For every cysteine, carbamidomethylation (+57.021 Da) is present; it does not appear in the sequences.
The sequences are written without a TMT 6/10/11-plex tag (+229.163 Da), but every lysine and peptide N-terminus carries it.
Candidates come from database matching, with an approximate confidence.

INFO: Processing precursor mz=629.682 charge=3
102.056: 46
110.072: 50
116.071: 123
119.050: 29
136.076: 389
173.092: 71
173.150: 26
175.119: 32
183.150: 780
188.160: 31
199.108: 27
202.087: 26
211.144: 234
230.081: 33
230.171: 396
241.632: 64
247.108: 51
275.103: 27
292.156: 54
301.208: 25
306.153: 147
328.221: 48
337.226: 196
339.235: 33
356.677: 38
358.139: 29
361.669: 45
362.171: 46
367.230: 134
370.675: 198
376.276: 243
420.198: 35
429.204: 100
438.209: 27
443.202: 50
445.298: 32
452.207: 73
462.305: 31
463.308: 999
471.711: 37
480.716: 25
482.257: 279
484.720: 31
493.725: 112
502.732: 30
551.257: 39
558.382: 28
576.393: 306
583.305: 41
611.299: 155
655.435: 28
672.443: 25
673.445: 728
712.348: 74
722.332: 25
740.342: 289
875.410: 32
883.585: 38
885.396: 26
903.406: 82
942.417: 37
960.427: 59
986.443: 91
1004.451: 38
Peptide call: HDEEYTPLPLSK (prob. 99%)
Chemical formula: C80[13C]8H137N17[15N]2O26; Calculated monoisotopic mass: 1886.0191 Da; Matched intensity: 87%; Cleavages seen: 11 of 11
Ion assignments:
102.056: immonium E
110.072: immonium H
136.076: immonium Y
183.150: internal PL-CO
199.108: internal TP
211.144: internal PL
230.171: whole tag
241.632: b2(2+)
306.153: b3(2+)
328.221: y4-H2O(2+)
337.226: y4(2+)
339.235: a1
361.669: b4-H2O(2+)
362.171: internal YTP
367.230: b1
370.675: b4(2+)
376.276: y1
443.202: b5-H2O(2+)
445.298: y2-H2O
452.207: b5(2+)
463.308: y2
482.257: b2
493.725: b6-H2O(2+)
502.732: b6(2+)
551.257: b7(2+)
558.382: y3-H2O
576.393: y3
583.305: a3
611.299: b3
655.435: y4-H2O
673.445: y4
712.348: a4
722.332: b4-H2O
740.342: b4
875.410: a5
883.585: y6
885.396: b5-H2O
903.406: b5
986.443: b6-H2O
1004.451: b6

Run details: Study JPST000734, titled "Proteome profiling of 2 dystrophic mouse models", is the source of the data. Organism(s): Mus musculus. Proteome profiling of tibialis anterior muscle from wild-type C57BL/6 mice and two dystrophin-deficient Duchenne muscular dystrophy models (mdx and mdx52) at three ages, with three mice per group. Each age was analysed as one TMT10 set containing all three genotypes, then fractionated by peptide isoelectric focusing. The sample: strain: C57BL/6 background; material: tibialis anterior muscle; health: mixed: healthy and Duchenne muscular dystrophy models; time: 80 weeks of age; multiplexed genotypes: wild type, mdx, mdx52 (3 mice each); fraction: IEF fraction 57. Peptides were generated by digestion with trypsin. The instrument was Q Exactive, and the fragmentation method was HCD.